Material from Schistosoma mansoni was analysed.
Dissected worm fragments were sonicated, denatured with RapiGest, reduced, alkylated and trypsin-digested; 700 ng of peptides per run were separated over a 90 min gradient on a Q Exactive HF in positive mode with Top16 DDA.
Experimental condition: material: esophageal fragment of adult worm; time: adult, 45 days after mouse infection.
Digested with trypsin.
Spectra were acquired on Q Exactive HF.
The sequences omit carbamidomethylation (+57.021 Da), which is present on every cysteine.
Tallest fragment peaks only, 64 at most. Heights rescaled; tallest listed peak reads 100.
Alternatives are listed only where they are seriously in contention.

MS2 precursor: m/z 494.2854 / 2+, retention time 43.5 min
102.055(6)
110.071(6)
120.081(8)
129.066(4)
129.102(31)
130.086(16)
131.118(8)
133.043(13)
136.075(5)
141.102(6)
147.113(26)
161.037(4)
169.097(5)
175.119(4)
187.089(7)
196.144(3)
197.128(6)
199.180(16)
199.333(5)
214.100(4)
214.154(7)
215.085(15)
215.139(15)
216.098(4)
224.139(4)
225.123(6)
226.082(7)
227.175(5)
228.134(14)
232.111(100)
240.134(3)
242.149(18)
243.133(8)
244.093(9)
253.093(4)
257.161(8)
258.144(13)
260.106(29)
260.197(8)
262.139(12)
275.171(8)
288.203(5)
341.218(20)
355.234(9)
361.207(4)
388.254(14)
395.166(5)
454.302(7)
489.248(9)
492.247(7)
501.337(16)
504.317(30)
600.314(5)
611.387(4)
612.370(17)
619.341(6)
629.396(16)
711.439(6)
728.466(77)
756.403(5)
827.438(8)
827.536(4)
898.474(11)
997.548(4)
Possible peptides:
1. CVVQLLQK: firm
Modifications: only the fixed ones | Monoisotopic mass: 986.5583 Da | Precursor error: -2.1 ppm | Matched intensity: 64% | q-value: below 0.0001 | Observed mass: 986.556 Da
Matched peaks: y1-H2O (129.10); y1-NH3 (130.09); a1 (133.04); y1 (147.11); int. LL-CO (199.18); int. QL-CO (214.15); int. LL (227.18); int. VQ (228.13); a2 (232.11); int. QL (242.15); y2-H2O (257.16); y2-NH3 (258.14); b2 (260.11); y2 (275.17); int. VQL (341.22); int. QLL (355.23); y3 (388.25); int. VQLL (454.30); y4 (501.34); b5 (600.31); y5-NH3 (612.37); y5 (629.40); y6-NH3 (711.44); y6 (728.47); y7 (827.54)
Apparently also in the isolation window: IENEVAAHDPFIK (3+), giving b2 (243.13); y2 (260.20); y4 (504.32); y5 (619.34); y6 (756.40); y7 (827.44); y8 (898.47); y9 (997.55)